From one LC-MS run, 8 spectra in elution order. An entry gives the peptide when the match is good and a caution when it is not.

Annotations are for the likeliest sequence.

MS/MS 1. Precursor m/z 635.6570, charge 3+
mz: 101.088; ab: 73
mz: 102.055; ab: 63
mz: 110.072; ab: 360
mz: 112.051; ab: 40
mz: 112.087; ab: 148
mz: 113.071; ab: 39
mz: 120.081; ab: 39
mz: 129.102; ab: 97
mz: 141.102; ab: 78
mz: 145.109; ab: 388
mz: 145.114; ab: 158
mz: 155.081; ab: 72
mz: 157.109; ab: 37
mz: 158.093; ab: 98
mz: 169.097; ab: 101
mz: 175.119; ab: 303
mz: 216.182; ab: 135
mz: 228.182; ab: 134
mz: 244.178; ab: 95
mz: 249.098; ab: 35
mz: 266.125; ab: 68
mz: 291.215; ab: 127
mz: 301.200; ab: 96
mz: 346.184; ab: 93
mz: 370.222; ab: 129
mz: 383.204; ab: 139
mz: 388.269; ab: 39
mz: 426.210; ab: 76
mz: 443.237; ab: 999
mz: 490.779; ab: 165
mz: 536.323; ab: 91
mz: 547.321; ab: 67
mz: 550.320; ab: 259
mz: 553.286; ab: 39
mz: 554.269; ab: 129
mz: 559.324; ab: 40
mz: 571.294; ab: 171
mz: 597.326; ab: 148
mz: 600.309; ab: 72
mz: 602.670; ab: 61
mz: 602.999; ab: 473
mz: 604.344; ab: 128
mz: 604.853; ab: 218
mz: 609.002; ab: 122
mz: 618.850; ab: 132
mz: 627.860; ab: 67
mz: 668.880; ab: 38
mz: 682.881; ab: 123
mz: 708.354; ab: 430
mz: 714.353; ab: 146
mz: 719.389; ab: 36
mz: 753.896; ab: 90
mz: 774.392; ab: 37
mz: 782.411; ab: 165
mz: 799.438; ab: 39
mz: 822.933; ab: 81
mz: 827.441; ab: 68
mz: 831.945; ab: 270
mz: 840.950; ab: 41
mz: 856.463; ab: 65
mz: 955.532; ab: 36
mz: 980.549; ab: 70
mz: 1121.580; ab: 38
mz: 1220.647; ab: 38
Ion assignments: y1 +R = 175.12; y4 +GGG = 346.18; y5 +P = 443.24; y6 +Q = 571.29; y7 +H = 708.35; y8 +K[iTRAQ4plex] = 980.55; y8++ = 490.78; y9++ +I = 547.32; y10++ +N = 604.34; y12++ +TE = 719.39; b1 +[iTRAQ4plex]-V = 244.18; b2 +G = 301.20; y1-H2O = 157.11; y1-NH3 = 158.09; y5-NH3 = 426.21; y6-NH3 = 554.27; y13-H3PO4++ = 753.90; y14-H3PO4++ = 782.41; b3-H3PO4 = 370.22; b5-H3PO4 = 600.31; b6-H3PO4 = 714.35; b7-H3PO4 = 827.44; b8-H3PO4++ = 550.32; b9-H3PO4++ = 618.85; b10-H3PO4++ = 682.88; a1 = 216.18; precursor-H3PO4+++ = 603.00; internal-PG = 155.08; internal-HQ = 266.13; immonium E = 102.06; immonium H = 110.07; immonium R-NH3 = 112.09; cleaved tag = 145.11
Sequence: [iTRAQ4plex]-VGS[Phospho]TENIK[iTRAQ4plex]HQPGGGR
How sure: 0.98
Order not fixed by the main ion series: T4-E5

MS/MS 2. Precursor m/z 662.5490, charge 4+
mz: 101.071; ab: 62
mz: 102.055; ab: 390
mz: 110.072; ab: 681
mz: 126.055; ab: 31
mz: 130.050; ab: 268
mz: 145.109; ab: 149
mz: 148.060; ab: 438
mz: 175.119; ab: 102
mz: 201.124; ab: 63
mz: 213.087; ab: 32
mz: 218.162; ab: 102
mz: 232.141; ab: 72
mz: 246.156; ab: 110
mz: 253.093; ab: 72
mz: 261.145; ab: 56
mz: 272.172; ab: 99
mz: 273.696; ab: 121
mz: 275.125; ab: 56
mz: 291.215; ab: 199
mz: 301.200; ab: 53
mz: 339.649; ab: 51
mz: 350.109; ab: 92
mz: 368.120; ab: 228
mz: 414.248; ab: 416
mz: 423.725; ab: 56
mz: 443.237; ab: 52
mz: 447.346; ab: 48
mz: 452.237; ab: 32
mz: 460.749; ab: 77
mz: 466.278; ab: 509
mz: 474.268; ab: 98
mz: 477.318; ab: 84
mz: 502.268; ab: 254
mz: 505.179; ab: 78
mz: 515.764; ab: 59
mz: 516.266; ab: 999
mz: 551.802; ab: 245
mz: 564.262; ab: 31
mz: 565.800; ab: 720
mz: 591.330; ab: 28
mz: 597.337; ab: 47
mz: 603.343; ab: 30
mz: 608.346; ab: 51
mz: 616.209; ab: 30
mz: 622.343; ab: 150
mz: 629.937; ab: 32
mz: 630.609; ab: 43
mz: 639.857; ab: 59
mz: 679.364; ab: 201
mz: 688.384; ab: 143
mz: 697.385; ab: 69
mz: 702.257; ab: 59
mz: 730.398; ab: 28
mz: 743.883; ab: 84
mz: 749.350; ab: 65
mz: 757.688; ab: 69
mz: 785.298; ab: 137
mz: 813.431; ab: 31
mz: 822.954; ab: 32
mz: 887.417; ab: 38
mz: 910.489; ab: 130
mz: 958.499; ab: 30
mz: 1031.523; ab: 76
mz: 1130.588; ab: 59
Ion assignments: y1 +E = 148.06; y2 +L = 261.15; b1 +[iTRAQ4plex]-T = 246.16; b3 +VE = 474.27; b6++ +TRD = 423.73; b7++ +G = 452.24; b8 +Q = 1031.52; b8++ = 516.27; b9 +V = 1130.59; b9++ = 565.80; b10++ +I = 622.34; b11++ +N = 679.36; b12++ +E = 743.88; y1-H2O = 130.05; a1 = 218.16; internal-HD = 253.09; internal-HH = 275.13; internal-HDD = 368.12; internal-HHDD = 505.18; immonium Q = 101.07; immonium E = 102.06; immonium H = 110.07; cleaved tag = 145.11
Sequence: [iTRAQ4plex]-TVETRDGQVINETS[Phospho]QHHDDLE
How sure: 0.60
Also possible: [iTRAQ4plex]-TVETRDGQVINET[Phospho]SQHHDDLE (prob. 0.40)
The site of the modification is ambiguous.

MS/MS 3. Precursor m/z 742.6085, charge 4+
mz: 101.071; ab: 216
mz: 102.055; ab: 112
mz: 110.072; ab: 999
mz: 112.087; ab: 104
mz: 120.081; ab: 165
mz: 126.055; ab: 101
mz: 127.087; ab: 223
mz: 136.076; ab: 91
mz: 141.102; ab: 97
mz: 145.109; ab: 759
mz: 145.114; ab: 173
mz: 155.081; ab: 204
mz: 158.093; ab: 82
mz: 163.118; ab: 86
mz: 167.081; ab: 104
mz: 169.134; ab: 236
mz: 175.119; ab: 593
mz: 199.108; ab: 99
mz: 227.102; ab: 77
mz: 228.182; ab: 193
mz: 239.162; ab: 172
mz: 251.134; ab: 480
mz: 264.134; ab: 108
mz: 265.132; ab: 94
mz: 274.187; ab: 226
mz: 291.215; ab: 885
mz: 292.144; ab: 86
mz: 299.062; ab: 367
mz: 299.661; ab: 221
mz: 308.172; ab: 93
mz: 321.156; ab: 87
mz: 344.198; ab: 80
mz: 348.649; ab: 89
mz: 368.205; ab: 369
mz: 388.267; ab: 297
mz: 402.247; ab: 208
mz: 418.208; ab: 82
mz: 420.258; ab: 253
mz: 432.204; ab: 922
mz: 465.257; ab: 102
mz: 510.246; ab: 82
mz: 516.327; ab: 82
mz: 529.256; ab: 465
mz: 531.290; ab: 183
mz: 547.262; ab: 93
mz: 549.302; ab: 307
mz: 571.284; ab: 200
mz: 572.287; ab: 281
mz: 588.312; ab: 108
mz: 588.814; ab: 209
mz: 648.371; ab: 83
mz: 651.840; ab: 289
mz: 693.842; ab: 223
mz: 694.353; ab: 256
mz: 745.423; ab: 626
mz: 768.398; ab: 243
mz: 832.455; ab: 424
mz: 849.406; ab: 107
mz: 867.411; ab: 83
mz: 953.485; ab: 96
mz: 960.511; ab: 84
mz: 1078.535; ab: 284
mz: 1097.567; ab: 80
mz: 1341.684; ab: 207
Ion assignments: y1 +K[iTRAQ4plex] = 291.22; y2 +E = 420.26; y3 +E = 549.30; y4 +V = 648.37; y5 +P = 745.42; y6 +S = 832.46; y7 +Q = 960.51; y8 +H = 1097.57; y10 +PF = 1341.68; y16++ = 953.49; b1 +[iTRAQ4plex]-M[Oxidation] = 292.14; y1-NH3 = 274.19; y2-H2O = 402.25; y3-H2O = 531.29; b3-H3PO4 = 432.20; b4-H3PO4 = 529.26; b8-H3PO4 = 867.41; internal-GP-CO = 127.09; internal-GP = 155.08; internal-TP = 199.11; internal-PFHQ = 510.25; immonium Q = 101.07; immonium E = 102.06; immonium H = 110.07; immonium F = 120.08; cleaved tag = 145.11
Sequence: [iTRAQ4plex]-M[Oxidation]AS[Phospho]PPPSGPPSAAHTPFHQSPVEEK[iTRAQ4plex]
How sure: 0.99
Order not fixed by the main ion series: A2-P9, P10-T15, P16-F17

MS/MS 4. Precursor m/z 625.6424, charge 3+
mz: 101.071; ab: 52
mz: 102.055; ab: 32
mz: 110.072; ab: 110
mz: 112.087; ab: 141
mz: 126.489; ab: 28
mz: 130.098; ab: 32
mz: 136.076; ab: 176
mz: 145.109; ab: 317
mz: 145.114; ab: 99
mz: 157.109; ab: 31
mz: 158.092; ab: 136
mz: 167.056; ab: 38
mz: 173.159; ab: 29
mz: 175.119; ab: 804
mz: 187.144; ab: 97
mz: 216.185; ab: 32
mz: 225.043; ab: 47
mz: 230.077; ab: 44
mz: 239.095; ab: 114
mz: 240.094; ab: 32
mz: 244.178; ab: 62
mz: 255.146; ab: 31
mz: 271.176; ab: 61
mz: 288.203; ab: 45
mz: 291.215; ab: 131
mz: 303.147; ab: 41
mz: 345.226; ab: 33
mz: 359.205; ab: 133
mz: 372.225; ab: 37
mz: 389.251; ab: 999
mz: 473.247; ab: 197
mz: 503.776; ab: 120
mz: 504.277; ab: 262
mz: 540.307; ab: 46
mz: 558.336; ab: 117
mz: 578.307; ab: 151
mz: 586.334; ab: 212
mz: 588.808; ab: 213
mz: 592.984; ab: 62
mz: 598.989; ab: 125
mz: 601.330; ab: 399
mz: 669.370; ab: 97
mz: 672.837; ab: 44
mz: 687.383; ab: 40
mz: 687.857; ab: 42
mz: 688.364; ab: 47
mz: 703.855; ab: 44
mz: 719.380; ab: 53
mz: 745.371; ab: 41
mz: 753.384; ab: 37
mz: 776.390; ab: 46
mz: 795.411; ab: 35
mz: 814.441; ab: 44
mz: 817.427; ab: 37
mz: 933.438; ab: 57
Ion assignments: y1 +R = 175.12; y2 +L = 288.20; y3 +T = 389.25; y4 +D = 504.28; y5 +P = 601.33; b1 +[iTRAQ4plex]-V = 244.18; b2 +D = 359.21; b3 +N = 473.25; b4 +L = 586.33; b5 +T = 687.38; b7++ +YR = 503.78; y1-H2O = 157.11; y1-NH3 = 158.09; y2-NH3 = 271.18; y3-NH3 = 372.23; b5-H2O = 669.37; b9-H3PO4++ = 588.81; b12-H3PO4++ = 745.37; a1 = 216.19; a4 = 558.34; precursor-H3PO4+++ = 592.98; internal-DN = 230.08; immonium R-NH3 = 112.09; immonium Y = 136.08; cleaved tag = 145.11
Sequence: [iTRAQ4plex]-VDNLTYRTS[Phospho]PDTLR
How sure: 0.55
Also possible: [iTRAQ4plex]-VDNLTYRT[Phospho]SPDTLR (prob. 0.45)
The site of the modification is ambiguous.

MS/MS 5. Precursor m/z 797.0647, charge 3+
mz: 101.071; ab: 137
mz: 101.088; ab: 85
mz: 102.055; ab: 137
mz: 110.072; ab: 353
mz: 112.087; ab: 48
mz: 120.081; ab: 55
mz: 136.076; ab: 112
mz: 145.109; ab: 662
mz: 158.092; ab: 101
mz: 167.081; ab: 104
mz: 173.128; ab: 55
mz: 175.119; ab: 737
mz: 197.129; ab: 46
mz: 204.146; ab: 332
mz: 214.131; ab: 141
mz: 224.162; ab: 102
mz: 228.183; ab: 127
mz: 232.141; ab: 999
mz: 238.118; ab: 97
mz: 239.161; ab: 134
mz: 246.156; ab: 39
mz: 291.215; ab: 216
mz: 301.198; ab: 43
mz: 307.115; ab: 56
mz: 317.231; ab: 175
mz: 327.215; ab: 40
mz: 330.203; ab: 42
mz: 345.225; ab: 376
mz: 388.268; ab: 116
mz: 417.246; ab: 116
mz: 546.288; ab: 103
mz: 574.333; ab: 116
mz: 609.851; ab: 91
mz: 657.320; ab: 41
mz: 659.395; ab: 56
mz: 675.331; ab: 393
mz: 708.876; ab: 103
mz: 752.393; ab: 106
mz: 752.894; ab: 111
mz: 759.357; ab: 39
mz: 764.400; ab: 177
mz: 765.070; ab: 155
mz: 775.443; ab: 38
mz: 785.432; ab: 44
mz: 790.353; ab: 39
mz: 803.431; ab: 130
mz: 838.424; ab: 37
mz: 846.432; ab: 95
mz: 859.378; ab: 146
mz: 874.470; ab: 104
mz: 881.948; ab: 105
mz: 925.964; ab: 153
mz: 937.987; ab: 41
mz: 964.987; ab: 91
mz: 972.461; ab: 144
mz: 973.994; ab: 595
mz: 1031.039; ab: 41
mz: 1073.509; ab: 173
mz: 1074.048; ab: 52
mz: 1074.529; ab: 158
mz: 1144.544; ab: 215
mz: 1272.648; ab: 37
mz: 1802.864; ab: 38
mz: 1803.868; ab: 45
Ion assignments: y1 +R = 175.12; y3 +IE = 417.25; y4 +E = 546.29; y5 +E = 675.33; y6 +D = 790.35; b1 +[iTRAQ4plex]-S = 232.14; b2 +L = 345.23; b9++ = 574.33; b10++ +A = 609.85; y1-NH3 = 158.09; y5-H2O = 657.32; y7-H3PO4 = 859.38; y8-H3PO4 = 972.46; y9-H3PO4 = 1073.51; y10-H3PO4 = 1144.54; y11-H3PO4++ = 708.88; y12-H3PO4++ = 752.39; y14-H3PO4++ = 846.43; y15-H3PO4++ = 881.95; y17-H3PO4++ = 973.99; b2-H2O = 327.22; b16-H3PO4++ = 937.99; a1 = 204.15; a2 = 317.23; precursor-H3PO4+++ = 764.40; immonium E = 102.06; immonium R-NH3 = 112.09; cleaved tag = 145.11; y12-H3PO4++ 13C = 752.89
Sequence: [iTRAQ4plex]-SLPSASTSK[iTRAQ4plex]ATIS[Phospho]DEEIER
How sure: 0.99
Order not fixed by the main ion series: P3-K9, T11-S13, I17-E18

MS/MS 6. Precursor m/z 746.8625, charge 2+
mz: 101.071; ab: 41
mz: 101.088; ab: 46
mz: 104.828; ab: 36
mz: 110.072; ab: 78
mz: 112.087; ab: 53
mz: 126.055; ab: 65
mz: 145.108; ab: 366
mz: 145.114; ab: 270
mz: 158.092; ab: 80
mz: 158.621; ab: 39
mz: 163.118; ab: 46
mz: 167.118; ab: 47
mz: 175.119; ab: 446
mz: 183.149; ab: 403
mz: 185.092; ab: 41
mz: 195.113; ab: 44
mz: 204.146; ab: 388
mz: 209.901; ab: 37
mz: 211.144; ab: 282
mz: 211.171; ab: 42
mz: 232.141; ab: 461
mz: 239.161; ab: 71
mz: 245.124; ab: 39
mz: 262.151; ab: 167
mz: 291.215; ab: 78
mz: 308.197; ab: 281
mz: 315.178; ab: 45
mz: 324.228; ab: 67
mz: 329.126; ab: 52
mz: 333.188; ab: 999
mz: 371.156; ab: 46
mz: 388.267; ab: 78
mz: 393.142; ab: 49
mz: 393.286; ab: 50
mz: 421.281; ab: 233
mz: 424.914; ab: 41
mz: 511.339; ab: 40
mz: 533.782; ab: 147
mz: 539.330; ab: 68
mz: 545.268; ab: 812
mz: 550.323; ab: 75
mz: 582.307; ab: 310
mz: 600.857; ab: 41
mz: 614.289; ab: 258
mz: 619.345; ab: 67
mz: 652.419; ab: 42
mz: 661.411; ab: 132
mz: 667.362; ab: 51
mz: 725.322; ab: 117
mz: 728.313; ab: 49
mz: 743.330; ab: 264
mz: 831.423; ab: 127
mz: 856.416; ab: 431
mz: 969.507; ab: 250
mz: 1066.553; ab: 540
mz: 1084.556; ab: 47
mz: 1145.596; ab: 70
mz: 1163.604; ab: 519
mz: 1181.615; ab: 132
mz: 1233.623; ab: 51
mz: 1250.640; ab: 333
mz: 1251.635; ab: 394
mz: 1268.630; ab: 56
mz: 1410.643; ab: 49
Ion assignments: y1 +R = 175.12; y2 +S = 262.15; y3 +A = 333.19; y5 +PD = 545.27; b1 +[iTRAQ4plex]-S = 232.14; b4 +PPL = 539.33; b5 +L = 652.42; y1-NH3 = 158.09; y2-NH3 = 245.12; y3-H2O = 315.18; y6-H3PO4 = 614.29; y7-H3PO4 = 743.33; y8-H3PO4 = 856.42; y9-H3PO4 = 969.51; y10-H3PO4 = 1066.55; y10-H3PO4++ = 533.78; y11-H3PO4 = 1163.60; y11-H3PO4++ = 582.31; a1 = 204.15; a4 = 511.34; internal-PP-CO = 167.12; internal-PL-CO = 183.15; internal-PP = 195.11; internal-PL = 211.14; internal-PPL = 308.20; internal-PLL = 324.23; internal-PDAS = 371.16; internal-PPLL = 421.28; internal-PPLLE = 550.32; immonium R-NH3 = 112.09; cleaved tag = 145.11
Sequence: [iTRAQ4plex]-SPPLLES[Phospho]PDASR
How sure: 0.99
Order not fixed by the main ion series: P2-L4, E6-S7, P8-D9

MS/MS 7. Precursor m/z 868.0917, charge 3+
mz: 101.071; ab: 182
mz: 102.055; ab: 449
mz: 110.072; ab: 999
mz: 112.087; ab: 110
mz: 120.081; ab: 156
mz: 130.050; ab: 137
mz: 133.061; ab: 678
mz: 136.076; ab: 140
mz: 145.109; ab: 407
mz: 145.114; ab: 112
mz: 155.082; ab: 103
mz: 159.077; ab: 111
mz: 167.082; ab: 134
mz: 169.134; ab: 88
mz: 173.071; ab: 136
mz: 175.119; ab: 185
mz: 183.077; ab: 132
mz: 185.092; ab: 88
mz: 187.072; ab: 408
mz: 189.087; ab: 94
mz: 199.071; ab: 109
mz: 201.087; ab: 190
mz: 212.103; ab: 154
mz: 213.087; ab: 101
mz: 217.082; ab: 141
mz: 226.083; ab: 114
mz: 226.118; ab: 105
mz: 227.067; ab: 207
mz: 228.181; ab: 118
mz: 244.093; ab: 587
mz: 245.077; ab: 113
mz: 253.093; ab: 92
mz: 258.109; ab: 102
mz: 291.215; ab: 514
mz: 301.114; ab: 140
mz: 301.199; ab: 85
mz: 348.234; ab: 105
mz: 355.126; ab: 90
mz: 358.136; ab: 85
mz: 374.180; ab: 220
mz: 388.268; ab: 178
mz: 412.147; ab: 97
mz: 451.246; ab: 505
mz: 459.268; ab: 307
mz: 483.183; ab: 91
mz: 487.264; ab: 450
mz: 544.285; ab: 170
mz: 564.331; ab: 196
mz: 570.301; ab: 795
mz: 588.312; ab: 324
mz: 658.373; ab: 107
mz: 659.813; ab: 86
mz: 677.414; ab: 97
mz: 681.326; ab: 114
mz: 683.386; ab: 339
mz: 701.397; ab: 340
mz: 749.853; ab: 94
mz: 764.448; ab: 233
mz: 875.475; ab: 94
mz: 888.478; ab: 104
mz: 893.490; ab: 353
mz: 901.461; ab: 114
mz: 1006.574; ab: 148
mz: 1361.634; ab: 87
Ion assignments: y1 +K[iTRAQ4plex] = 291.22; y2 +C[Carbamidomethyl] = 451.25; y3 +I = 564.33; y4 +L = 677.41; y5 +S = 764.45; y6 +E = 893.49; y7 +L = 1006.57; y6-H2O = 875.48; b10-H3PO4 = 1361.63; b10-H3PO4++ = 681.33; b11-H3PO4++ = 749.85; internal-DAN = 301.11; internal-TEDH = 483.18; immonium E = 102.06; immonium H = 110.07; cleaved tag = 145.11
Sequence: [iTRAQ4plex]-K[iTRAQ4plex]TS[Phospho]DANETEDHLESLIC[Carbamidomethyl]K[iTRAQ4plex]
How sure: 0.60
Also possible: [iTRAQ4plex]-K[iTRAQ4plex]T[Phospho]SDANETEDHLESLIC[Carbamidomethyl]K[iTRAQ4plex] (prob. 0.20); [iTRAQ4plex]-K[iTRAQ4plex]TSDANET[Phospho]EDHLESLIC[Carbamidomethyl]K[iTRAQ4plex] (prob. 0.05)
The site of the modification is ambiguous.

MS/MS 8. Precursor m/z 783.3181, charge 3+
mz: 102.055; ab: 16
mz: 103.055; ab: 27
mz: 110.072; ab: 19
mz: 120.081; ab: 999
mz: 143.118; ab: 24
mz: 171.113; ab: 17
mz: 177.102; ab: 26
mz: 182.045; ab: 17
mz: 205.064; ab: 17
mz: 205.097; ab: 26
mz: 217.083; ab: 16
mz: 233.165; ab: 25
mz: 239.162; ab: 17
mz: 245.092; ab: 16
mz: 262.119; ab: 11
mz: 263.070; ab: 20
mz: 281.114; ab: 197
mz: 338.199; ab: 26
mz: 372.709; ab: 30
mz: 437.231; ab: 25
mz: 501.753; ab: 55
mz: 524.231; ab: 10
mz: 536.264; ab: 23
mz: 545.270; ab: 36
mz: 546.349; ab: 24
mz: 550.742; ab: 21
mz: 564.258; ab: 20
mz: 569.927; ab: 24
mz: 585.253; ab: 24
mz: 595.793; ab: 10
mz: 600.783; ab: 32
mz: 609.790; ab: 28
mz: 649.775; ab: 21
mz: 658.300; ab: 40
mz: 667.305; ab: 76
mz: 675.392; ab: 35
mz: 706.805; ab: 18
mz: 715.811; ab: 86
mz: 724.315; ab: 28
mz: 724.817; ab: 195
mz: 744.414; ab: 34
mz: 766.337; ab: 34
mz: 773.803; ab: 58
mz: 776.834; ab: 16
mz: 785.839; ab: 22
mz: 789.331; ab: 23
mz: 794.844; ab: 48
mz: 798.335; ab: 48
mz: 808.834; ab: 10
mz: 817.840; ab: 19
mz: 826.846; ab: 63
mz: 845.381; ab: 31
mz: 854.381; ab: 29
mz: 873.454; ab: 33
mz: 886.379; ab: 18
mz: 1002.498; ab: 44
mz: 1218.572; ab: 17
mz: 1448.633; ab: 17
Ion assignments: y2 +FD = 281.11; b2 +[iTRAQ4plex]-K[iTRAQ4plex]E = 546.35; b3 +E = 675.39; b3++ = 338.20; b6++ +S[Phospho]EE = 550.74; b10++ = 773.80; b4-H3PO4 = 744.41; b4-H3PO4++ = 372.71; b5-H3PO4 = 873.45; b5-H3PO4++ = 437.23; b6-H3PO4 = 1002.50; b6-H3PO4++ = 501.75; b7-H3PO4++ = 545.27; b7-H2O++ = 585.25; b8-H3PO4 = 1218.57; b8-H3PO4++ = 609.79; b8-H2O++ = 649.78; b9-H3PO4++ = 667.31; b10-H3PO4 = 1448.63; b10-H3PO4++ = 724.82; b11-H3PO4++ = 798.34; b12-H3PO4++ = 826.85; internal-GL-CO = 143.12; internal-GL = 171.11; internal-GF-CO = 177.10; internal-M[Oxidation]G = 205.06; internal-GF = 205.10; internal-ES = 217.08; internal-GFG = 262.12; internal-DM[Oxidation] = 263.07; immonium E = 102.06; immonium F = 120.08
Sequence: [iTRAQ4plex]-K[iTRAQ4plex]EES[Phospho]EESEDDM[Oxidation]GFGLFD
How sure: 0.99
Order not fixed by the main ion series: K1-E2, S4-E6, S7-D10, M11-L15, F16-D17

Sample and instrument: This sample is of Mus musculus origin. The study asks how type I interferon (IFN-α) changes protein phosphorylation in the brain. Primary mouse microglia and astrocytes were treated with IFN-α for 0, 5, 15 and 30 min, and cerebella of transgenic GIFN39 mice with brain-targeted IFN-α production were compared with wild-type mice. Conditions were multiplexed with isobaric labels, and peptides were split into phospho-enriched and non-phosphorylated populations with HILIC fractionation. Recorded for this sample: material: primary astrocytes; extract: singly phosphorylated peptides; fraction: 2. The peptides come from proteins digested with trypsin. Acquisition was done on Q Exactive.